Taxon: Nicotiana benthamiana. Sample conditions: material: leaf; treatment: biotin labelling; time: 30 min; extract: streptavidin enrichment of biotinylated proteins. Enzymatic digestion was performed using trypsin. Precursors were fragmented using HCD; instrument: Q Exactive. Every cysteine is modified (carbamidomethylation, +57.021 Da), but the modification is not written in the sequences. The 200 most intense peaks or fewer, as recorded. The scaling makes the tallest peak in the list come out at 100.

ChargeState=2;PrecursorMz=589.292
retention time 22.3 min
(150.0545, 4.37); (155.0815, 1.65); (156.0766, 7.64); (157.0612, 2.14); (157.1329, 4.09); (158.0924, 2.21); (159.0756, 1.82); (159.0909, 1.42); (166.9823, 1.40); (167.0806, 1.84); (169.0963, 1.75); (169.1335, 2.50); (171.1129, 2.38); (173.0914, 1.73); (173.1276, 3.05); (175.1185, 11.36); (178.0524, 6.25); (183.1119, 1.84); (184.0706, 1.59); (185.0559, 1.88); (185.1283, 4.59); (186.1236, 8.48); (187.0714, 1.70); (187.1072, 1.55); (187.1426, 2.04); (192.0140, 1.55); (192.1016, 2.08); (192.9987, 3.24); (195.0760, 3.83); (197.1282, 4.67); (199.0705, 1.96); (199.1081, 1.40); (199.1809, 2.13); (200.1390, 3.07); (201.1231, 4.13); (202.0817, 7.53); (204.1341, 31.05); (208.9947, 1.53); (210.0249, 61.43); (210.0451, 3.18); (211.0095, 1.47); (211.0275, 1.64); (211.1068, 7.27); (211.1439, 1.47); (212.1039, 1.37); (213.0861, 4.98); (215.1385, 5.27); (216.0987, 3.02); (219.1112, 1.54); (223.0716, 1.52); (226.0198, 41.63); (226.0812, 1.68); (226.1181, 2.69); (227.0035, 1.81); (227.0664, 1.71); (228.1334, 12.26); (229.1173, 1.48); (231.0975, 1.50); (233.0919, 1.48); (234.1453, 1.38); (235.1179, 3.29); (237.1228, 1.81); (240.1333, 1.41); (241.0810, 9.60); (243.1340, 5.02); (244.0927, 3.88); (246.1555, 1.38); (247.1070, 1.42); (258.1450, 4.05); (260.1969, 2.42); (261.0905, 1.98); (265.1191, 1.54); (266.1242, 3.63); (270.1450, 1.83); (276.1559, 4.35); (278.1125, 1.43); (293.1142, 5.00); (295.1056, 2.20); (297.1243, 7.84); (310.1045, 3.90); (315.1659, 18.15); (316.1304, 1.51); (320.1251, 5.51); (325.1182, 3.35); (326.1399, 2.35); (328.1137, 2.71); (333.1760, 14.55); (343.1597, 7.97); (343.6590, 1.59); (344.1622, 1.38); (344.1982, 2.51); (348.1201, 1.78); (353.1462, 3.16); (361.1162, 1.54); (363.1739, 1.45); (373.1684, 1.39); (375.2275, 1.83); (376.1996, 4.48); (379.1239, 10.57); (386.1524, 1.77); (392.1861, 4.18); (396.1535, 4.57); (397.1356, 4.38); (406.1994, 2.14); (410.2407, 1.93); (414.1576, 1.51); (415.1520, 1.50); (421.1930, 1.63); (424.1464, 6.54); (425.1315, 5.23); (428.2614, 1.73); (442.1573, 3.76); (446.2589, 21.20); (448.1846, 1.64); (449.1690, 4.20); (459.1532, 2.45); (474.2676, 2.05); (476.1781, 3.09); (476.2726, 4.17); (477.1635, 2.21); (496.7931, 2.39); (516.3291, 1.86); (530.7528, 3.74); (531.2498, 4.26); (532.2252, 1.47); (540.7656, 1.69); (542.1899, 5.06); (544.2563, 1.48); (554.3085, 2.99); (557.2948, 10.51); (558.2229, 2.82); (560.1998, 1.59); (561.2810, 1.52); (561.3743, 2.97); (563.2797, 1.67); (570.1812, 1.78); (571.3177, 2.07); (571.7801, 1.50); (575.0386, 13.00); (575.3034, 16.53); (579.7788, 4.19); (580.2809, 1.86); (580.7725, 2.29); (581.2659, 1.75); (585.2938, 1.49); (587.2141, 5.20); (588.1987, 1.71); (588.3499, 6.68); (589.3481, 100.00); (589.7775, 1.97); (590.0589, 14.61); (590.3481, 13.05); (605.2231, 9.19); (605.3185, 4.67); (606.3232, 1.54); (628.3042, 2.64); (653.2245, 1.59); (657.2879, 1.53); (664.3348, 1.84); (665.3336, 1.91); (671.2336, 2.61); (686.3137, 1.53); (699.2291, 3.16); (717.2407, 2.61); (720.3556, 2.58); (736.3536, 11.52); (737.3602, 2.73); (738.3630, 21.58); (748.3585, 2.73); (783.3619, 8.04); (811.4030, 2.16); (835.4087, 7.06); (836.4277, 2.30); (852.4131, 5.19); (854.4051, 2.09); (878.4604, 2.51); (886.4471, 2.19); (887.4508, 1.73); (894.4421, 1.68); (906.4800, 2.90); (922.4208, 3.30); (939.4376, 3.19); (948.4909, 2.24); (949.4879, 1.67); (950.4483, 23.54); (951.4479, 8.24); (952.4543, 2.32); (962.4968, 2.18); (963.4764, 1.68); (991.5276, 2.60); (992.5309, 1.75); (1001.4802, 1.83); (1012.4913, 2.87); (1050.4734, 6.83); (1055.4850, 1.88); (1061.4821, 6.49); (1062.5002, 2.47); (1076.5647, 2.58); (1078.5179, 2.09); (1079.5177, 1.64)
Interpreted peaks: 276.1559 y2 | 375.2275 y3 | 476.2726 y4 | 605.3185 y5 | 736.3536 y6 | 835.4087 y7 | 950.4483 y8 | 1078.5179 y9 | 228.1334 b2 | 343.1597 b3 | 258.1450 y2-H2O | 1061.4821 y9-NH3 | 530.7528 y9-H2O 2+ | 531.2498 y9-NH3 2+ | 211.1068 b2-NH3 | 326.1399 b3-NH3 | 200.1390 a2 | 315.1659 a3 | 580.7725 precursor-NH3 2+ | 344.1622 b3 isotope | 606.3232 y5 isotope | 737.3602 y6 isotope | 951.4479 y8 isotope | 952.4543 y8 2nd isotope | 1079.5177 y9 isotope
Best match: VQDVMETVEK, 99%
Modified residues: none | Formula: C49H84N12O19S | Monoisotopic mass: 1176.5696 Da | Intensity explained: 15% | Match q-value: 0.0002 | Observed mass: 1176.569 Da | Residues the ladder does not order: E9-K10